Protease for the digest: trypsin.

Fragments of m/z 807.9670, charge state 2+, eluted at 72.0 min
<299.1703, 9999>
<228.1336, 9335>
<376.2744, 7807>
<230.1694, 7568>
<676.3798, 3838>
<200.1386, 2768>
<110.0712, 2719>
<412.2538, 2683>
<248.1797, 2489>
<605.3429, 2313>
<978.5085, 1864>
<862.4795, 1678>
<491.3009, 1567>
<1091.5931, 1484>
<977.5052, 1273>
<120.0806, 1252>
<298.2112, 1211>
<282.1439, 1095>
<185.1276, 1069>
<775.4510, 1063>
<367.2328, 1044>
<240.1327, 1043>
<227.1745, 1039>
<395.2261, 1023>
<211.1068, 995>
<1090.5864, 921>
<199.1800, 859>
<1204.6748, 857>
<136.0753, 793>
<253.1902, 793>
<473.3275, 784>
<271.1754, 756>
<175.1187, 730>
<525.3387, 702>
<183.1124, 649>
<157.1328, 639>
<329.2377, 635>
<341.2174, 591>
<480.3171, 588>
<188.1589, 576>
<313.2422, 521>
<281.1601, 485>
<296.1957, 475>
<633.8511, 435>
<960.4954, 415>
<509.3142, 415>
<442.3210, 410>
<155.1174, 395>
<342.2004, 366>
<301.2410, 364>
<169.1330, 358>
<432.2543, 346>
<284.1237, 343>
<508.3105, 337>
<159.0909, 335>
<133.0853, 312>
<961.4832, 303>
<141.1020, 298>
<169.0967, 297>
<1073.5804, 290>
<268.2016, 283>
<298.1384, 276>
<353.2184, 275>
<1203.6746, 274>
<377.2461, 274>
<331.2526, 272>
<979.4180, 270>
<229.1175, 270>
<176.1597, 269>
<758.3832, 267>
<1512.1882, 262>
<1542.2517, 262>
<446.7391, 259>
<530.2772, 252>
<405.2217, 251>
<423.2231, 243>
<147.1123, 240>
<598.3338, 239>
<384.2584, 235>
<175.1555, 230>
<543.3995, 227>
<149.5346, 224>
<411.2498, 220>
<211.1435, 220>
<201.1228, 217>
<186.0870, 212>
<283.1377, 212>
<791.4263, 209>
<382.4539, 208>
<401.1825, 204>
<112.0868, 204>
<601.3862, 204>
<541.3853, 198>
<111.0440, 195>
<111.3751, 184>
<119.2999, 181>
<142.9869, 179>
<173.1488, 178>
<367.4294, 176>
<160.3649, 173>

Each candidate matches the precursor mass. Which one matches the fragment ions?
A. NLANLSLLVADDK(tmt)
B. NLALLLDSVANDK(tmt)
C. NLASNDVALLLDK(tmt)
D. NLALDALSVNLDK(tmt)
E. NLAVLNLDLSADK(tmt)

Pick B, NLALLLDSVANDK(tmt). Matched ions (b and y): 4 for A, 13 for B, 4 for C, 7 for D and 4 for E.

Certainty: 0.99
Assigned peaks: [(157.1328, "internal LA-CO"), (185.1276, "internal LA"), (186.0870, "internal AN"), (199.1800, "internal LL-CO"), (200.1386, "a2"), (201.1228, "internal LD-CO"), (211.1068, "b2-NH3"), (227.1745, "internal LL"), (228.1336, "b2"), (229.1175, "internal LD"), (230.1694, "whole tag"), (271.1754, "a3"), (281.1601, "b3-H2O"), (282.1439, "b3-NH3"), (298.2112, "internal LAL"), (299.1703, "b3"), (342.2004, "internal LLD"), (376.2744, "y1"), (384.2584, "a4"), (395.2261, "b4-NH3"), (412.2538, "b4"), (491.3009, "y2"), (508.3105, "b5-NH3"), (525.3387, "b5"), (605.3429, "y3"), (676.3798, "y4"), (775.4510, "y5"), (862.4795, "y6"), (977.5052, "y7"), (1090.5864, "y8"), (1203.6746, "y9")]